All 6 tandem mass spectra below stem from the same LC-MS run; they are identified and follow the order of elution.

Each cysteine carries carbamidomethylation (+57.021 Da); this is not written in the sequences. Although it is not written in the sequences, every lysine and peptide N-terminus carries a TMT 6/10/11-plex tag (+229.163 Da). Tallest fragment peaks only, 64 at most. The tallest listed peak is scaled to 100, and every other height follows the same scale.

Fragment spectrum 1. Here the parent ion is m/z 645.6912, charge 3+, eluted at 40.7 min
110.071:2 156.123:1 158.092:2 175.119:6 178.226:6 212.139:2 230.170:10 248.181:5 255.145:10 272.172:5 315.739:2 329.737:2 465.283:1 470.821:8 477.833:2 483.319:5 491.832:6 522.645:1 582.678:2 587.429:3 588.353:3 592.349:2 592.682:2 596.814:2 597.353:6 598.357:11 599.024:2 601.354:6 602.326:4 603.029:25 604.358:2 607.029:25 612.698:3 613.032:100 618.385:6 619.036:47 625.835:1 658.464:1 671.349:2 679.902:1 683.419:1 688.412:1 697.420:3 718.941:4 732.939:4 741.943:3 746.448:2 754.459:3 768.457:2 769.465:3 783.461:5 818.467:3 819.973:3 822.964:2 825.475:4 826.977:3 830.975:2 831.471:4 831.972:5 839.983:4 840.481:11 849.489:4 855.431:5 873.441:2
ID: KAPARPSS(+79.97)ASATPR
Est. probability: 85%
Competing matches: KAPARPS(+79.97)SASATPR (15%)
Source protein: Microtubule-associated protein 1S (Map1s, Q8C052)
Order taken from the database: P3-R5, P6-S8, A9-T12
Labelled peaks under the best match: y_1 at 175.119, y_2 at 272.172, y_6 at 602.326, b_1 at 587.429, b_2 at 658.464, b_2 2+ at 329.737, b_5 2+ at 491.832, y_1-NH3 at 158.092, y_2-NH3 at 255.145, y_7-H3PO4 at 671.349, y_9-H3PO4 at 855.431, y_13-H3PO4 2+ at 625.835, b_5-NH3 2+ at 483.319, b_8-H3PO4 2+ at 618.385, b_10-H3PO4 2+ at 697.420, b_11-H3PO4 2+ at 732.939, b_12-H3PO4 2+ at 783.461, precursor-H3PO4 3+ at 613.032, cleaved tag at 230.170

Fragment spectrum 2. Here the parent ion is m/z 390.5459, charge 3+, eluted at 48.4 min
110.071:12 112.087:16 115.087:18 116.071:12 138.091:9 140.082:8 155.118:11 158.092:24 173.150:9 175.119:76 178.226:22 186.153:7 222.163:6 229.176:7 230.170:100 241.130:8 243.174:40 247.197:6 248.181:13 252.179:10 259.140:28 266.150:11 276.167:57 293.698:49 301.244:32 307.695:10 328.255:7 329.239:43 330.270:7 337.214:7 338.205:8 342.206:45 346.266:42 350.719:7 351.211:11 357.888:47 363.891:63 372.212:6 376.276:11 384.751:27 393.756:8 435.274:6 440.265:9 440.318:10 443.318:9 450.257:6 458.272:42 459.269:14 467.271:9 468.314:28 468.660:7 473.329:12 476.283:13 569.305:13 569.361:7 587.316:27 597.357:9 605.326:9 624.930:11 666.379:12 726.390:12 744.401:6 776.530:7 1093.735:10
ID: VRES(+79.97)ITR
Est. probability: 98%
Source protein: Filamin-B (Flnb, Q80X90)
Order taken from the database: S4-I5
Labelled peaks: y_1 at 175.119, y_2 at 276.167, b_1 at 329.239, b_2 2+ at 243.174, b_3 2+ at 307.695, y_1-NH3 at 158.092, y_2-NH3 at 259.140, y_4-H3PO4 at 458.272, y_5-H3PO4 at 587.316, y_6-H3PO4 2+ at 372.212, b_2-NH3 at 468.314, b_3-NH3 at 597.357, b_4-H3PO4 2+ at 342.206, a_1 at 301.244, precursor-H3PO4 3+ at 357.888, immonium R-NH3 at 112.087, cleaved tag at 230.170

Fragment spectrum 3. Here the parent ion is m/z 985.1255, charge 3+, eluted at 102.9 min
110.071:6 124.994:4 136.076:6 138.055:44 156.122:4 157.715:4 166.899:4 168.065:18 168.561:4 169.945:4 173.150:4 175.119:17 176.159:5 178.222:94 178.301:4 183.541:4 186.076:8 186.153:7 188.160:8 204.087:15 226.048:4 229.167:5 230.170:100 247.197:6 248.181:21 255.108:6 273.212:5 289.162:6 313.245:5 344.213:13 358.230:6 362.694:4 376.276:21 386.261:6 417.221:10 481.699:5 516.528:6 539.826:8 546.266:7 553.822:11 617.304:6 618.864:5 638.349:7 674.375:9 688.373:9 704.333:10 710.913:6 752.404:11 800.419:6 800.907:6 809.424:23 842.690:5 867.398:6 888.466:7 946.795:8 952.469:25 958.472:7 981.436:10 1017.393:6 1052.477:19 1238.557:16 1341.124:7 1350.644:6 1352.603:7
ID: NYNKQAS(+79.97)EQNWANYSAEQNR
Est. probability: 99%
Source protein: Gap junction alpha-1 protein (Gja1, P23242)
Order taken from the database: Y2-Q5, A6-Q9
Labelled peaks: y_1 at 175.119, y_2 at 289.162, y_3 at 417.221, y_4 at 546.266, y_5 at 617.304, y_6 at 704.333, y_7 at 867.398, y_8 at 981.436, y_9 at 1052.477, y_10 at 1238.557, y_11 at 1352.603, b_1 at 344.213, b_5 2+ at 553.822, b_8-H3PO4 2+ at 688.373, b_9-H3PO4 2+ at 752.404, b_10-H3PO4 2+ at 809.424, precursor-H3PO4 3+ at 952.469, immonium Y at 136.076, cleaved tag at 230.170

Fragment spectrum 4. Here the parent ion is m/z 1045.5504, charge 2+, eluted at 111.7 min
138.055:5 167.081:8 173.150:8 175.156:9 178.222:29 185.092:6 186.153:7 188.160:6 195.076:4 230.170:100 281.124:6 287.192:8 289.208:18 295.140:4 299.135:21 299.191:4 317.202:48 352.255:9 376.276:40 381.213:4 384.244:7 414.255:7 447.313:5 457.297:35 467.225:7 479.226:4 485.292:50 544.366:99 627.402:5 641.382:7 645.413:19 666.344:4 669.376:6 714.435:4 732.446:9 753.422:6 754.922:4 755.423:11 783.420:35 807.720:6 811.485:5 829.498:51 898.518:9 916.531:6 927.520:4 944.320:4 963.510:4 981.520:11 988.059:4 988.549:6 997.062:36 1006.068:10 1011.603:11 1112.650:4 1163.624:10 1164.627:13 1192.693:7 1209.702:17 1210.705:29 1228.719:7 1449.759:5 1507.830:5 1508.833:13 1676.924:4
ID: SPAPSNPTLS(+79.97)PSTPAK
Est. probability: 99%
Source protein: Myb-binding protein 1A (Mybbp1a, Q7TPV4)
Order taken from the database: P4-S5, P7-T8, L9-S10
Labelled peaks: y_1 at 376.276, y_2 at 447.313, y_3 at 544.366, y_4 at 645.413, y_5 at 732.446, y_6 at 829.498, b_1 at 317.202, b_2 at 414.255, b_3 at 485.292, b_5 at 669.376, b_6 at 783.420, b_8 at 981.520, y_4-H2O at 627.402, y_5-H2O at 714.435, y_6-H2O at 811.485, y_7-H3PO4 at 898.518, y_8-H3PO4 at 1011.603, y_9-H3PO4 at 1112.650, y_10-H3PO4 at 1209.702, y_13-H3PO4 at 1507.830, b_8-H2O at 963.510, b_10-H3PO4 at 1163.624, a_1 at 289.208, a_3 at 457.297, a_5 at 641.382, a_6 at 755.423, int(PS-H2O) at 167.081, int(PS) at 185.092, int(PSN-H2O) at 281.124, int(PSN) at 299.135, int(PAPSN) at 467.225, cleaved tag at 230.170, b_10-H3PO4 13C at 1164.627

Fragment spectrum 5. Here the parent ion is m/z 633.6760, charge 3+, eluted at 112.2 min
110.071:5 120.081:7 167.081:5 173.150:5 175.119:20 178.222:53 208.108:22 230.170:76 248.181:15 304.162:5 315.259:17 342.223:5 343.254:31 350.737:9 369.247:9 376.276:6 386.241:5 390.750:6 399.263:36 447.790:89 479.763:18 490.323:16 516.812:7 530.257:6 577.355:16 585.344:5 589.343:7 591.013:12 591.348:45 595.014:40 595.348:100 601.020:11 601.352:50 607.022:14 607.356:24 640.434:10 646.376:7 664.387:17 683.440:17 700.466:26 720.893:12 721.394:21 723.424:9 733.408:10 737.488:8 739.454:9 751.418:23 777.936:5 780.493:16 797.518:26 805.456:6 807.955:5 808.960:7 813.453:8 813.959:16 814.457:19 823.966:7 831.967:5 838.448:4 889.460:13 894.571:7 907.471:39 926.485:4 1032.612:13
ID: LFSSSSS(+79.97)PPPAKR
Est. probability: 95%
Source protein: C-Jun-amino-terminal kinase-interacting protein 3 (Mapk8ip3, Q9ESN9)
Order taken from the database: P10-K12
Labelled peaks: y_1 at 175.119, y_4 at 700.466, y_4 2+ at 350.737, y_5 at 797.518, y_5 2+ at 399.263, y_6 at 894.571, y_6 2+ at 447.790, b_1 at 343.254, b_2 at 490.323, b_3 at 577.355, b_4 at 664.387, b_5 at 751.418, b_6 at 838.448, y_4-NH3 at 683.440, y_4-NH3 2+ at 342.223, y_5-NH3 at 780.493, y_5-NH3 2+ at 390.750, b_4-H2O at 646.376, b_5-H2O at 733.408, b_7-H3PO4 at 907.471, b_12-H3PO4 2+ at 813.959, a_1 at 315.259, a_5 at 723.424, precursor-H3PO4 3+ at 601.020, immonium F at 120.081, cleaved tag at 230.170, b_12-H3PO4 2+ 13C at 814.457

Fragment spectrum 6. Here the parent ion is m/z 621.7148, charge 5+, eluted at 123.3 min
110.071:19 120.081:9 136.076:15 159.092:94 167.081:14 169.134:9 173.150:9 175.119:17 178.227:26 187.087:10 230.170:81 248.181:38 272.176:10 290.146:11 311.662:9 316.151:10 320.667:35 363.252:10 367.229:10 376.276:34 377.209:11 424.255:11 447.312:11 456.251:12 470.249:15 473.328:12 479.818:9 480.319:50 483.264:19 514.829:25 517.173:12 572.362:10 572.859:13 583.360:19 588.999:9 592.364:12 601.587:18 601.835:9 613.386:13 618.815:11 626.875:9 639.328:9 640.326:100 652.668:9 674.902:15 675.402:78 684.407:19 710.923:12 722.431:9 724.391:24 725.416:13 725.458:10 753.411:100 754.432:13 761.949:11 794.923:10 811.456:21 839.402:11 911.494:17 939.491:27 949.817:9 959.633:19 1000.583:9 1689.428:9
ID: HGTDLWIDSMNSAPSHS(+79.97)PEKK
Est. probability: 98%
Source protein: ADP-ribosylation factor GTPase-activating protein 2 (Arfgap2, Q99K28)
Order taken from the database: T3-D4, I7-A13, P14-S17, P18-K20
Labelled peaks: y_1 at 376.276, y_4 at 959.633, y_4 2+ at 480.319, y_8 2+ at 724.391, y_8 3+ at 483.264, b_1 at 367.229, b_2 at 424.255, b_4 at 640.326, b_4 2+ at 320.667, b_5 at 753.411, b_5 2+ at 377.209, b_6 at 939.491, b_6 2+ at 470.249, y_5-H3PO4 2+ at 514.829, y_6-H3PO4 2+ at 583.360, y_7-H3PO4 2+ at 626.875, y_8-H3PO4 2+ at 675.402, y_9-H3PO4 2+ at 710.923, y_10-H3PO4 2+ at 754.432, y_11-H3PO4 2+ at 811.456, b_4-H2O 2+ at 311.662, b_9-H2O 2+ at 618.815, a_5 at 725.416, a_6 at 911.494, int(IDS) at 316.151, immonium H at 110.071, immonium W at 159.092, cleaved tag at 230.170

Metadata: In terms of species, the sample is from Mus musculus. Experimental condition: strain: mouse embryonic fibroblasts; material: cells; medium: 25 mM glucose medium; extract: Fe-NTA phosphopeptide enrichment; mixed genotypes: IRE1 knockout and IRE1 knockout with IRE1-HA re-expression. Proteins were digested with trypsin. The measurements used Orbitrap Fusion Lumos as the mass spectrometer and HCD for fragmentation.